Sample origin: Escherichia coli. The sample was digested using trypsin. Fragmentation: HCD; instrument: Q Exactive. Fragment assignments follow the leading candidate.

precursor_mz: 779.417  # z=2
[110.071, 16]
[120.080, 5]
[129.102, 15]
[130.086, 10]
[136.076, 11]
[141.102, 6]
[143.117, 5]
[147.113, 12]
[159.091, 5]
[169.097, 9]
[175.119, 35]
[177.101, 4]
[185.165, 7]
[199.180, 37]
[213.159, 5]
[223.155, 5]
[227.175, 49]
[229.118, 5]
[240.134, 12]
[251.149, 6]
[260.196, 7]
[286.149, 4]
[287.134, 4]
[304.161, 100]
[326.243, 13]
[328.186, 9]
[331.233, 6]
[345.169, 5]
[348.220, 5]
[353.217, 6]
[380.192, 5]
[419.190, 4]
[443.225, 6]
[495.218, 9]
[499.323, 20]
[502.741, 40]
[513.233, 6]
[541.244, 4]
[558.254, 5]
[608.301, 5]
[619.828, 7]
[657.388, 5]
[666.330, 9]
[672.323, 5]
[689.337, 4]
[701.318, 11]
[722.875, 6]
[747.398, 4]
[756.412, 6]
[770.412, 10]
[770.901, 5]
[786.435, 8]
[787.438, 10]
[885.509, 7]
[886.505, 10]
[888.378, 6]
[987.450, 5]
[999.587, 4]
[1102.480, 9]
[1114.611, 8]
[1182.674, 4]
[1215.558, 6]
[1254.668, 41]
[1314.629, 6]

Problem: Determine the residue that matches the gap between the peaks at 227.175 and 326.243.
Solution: A residue mass of 99.068, that of valine (V), matches the observed gap of 99.068.

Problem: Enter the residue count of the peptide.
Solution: Number of residues: 13.

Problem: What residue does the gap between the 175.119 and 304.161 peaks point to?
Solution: The spacing of 129.042 matches glutamate (E), whose residue mass is 129.043.

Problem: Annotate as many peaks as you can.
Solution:
- y1, 175.12
- internal IV-28, 185.17
- a2, 199.18
- internal IV, 213.16
- b2, 227.18
- internal ID, 229.12
- y2-18, 286.15
- y2-17, 287.13
- y2, 304.16
- b3, 326.24
- internal VID, 328.19
- y3, 419.19
- y8(2+), 502.74
- y11(2+), 666.33
- y5, 689.34
- y12(2+), 722.88
- precursor-18(2+), 770.41
- precursor-17(2+), 770.90
- y7-17, 888.38
- y8-17, 987.45
- y9-17, 1102.48
- y10-17, 1215.56
- b11, 1254.67
- y11-17, 1314.63

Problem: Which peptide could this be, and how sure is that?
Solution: IIVIDVSENRDER
Match confidence: almost certain, 99%